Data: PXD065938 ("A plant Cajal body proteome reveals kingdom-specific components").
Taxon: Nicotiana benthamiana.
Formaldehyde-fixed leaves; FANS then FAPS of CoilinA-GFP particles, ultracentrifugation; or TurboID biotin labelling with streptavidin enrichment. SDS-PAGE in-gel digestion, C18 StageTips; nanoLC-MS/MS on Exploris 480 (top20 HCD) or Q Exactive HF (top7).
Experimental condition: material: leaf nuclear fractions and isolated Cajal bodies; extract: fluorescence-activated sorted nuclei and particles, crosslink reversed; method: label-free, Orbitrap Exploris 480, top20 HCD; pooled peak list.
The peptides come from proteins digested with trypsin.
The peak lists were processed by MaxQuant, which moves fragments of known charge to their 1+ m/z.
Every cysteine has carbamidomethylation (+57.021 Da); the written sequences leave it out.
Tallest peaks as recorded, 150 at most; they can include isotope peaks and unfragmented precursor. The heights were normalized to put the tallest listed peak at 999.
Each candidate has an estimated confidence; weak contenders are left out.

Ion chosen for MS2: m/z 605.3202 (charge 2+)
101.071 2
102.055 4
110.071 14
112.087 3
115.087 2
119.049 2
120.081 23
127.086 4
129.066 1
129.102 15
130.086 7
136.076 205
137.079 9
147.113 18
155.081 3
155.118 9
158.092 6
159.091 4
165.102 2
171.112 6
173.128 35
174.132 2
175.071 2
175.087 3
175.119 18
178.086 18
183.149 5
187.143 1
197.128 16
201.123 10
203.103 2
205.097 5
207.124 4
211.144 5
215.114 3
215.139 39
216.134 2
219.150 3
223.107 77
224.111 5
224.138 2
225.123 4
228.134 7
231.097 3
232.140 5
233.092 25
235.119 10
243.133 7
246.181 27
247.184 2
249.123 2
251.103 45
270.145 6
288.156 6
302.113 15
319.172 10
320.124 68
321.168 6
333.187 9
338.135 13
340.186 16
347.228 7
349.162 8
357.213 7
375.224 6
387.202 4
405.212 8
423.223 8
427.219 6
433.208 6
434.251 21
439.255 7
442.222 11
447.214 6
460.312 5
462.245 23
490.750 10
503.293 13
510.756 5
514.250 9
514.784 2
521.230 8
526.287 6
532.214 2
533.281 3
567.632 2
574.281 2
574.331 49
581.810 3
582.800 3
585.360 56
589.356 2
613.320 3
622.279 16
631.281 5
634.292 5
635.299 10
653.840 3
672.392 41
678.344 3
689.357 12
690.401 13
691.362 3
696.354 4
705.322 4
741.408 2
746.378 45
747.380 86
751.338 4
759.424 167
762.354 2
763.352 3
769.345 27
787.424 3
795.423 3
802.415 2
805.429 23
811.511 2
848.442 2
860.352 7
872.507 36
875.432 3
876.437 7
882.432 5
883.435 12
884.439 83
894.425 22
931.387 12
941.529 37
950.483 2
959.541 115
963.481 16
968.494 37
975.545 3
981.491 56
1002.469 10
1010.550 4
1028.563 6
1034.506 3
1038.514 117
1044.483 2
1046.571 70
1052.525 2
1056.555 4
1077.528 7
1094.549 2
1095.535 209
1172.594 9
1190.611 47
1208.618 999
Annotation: 102.055 imm(E), 129.102 y1-H2O, 130.086 y1-NH3, 136.076 imm(Y), 137.079 imm(Y) isotope, 147.113 y1, 223.107 a2, 224.111 a2 isotope, 233.092 b2-H2O, 246.181 y2, 247.184 y2 isotope, 251.103 b2, 270.145 int. SSI-H2O, 288.156 int. SSI, 320.124 b3-H2O, 338.135 b3, 340.186 int. PLE, 357.213 y3-H2O, 375.224 y3, 427.219 int. SPLE, 433.208 b4-H2O, 439.255 int. PLEV, 514.784 y10-H2O++, 585.360 y5, 672.392 y6, 741.408 y7-H2O, 759.424 y7, 872.507 y8, 941.529 y9-H2O, 959.541 y9, 1028.563 y10-H2O, 1046.571 y10
Likeliest peptide: YSSISSPLEVK 99%
Modifications: none
Chemical formula: C54H88N12O19
Calculated monoisotopic mass: 1208.6289 Da
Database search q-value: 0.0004